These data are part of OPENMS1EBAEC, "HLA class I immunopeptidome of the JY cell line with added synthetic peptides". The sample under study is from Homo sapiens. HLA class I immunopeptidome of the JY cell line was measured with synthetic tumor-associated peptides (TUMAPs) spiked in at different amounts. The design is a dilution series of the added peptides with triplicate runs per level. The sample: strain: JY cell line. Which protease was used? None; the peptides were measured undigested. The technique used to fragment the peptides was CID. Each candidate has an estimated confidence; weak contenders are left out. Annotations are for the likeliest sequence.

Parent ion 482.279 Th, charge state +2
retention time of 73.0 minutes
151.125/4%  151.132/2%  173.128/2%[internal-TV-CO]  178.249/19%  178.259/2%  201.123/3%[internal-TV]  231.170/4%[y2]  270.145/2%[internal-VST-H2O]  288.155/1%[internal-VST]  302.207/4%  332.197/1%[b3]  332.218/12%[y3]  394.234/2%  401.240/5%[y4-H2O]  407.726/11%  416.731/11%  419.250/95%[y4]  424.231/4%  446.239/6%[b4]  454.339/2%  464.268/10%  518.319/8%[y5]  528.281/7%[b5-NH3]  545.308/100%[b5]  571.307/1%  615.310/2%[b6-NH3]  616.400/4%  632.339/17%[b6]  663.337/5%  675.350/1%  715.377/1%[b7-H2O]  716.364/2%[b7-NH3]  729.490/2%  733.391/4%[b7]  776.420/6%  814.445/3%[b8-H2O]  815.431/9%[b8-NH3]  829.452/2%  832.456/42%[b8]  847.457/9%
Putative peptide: FLANVSTVL
Estimated probability: 99%
Alternative assignments: none found
Molecular formula: C45H74N10O13
Monoisotopic mass: 962.5437 Da
Bonds covered: 6 of 8
Neutral mass: 962.543 Da
Order not fixed by the main ion series: F1-A3